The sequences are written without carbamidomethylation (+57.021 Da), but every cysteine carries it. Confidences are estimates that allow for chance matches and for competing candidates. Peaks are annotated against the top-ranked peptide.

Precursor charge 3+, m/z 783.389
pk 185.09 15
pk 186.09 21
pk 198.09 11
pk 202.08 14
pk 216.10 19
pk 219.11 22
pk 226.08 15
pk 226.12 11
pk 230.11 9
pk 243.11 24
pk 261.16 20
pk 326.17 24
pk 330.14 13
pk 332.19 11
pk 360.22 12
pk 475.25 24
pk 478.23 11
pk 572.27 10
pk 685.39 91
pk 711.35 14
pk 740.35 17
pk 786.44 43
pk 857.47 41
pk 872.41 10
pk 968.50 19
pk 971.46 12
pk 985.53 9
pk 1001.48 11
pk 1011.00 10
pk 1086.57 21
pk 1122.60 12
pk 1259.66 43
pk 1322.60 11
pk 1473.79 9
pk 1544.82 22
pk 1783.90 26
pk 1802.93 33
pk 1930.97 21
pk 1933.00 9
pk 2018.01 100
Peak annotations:
y2+ +NK: 261.16
y3+ +V: 360.22
y4+ +D: 475.25
y6+ +PI: 685.39
y7+ +T: 786.44
y8+ +A: 857.47
y9+ +Q: 985.53
y10+ +T: 1086.57
b8+: 872.41
y9-NH3+: 968.50
b7-H2O+: 740.35
b9-H2O++: 478.23
b11-H2O++: 572.27
int(PID): 326.17
Putative peptide: ETGKQDVNTTSTTQATPIDVNK 0.90
PTMs: none; Elemental formula: C96H162N28O40; Monoisotopic mass: 2347.1503 Da; Matched intensity: 41%; Bond coverage: 9 of 21; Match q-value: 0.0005; Source protein: SAP domain-containing protein (NEMVEDRAFT_v1g238362, A7RHS5); Residues: 170-191; Species: Nematostella vectensis; Precursor neutral mass: 2347.145 Da; Order not fixed by the main ion series: E1-N8, T9-T12, P17-I18, N21-K22

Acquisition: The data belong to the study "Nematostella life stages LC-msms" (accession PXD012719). Source species: Nematostella vectensis. The protein sample was treated with trypsin for digestion. Acquired on Q Exactive. Note that fragments of known charge are reported as if singly charged.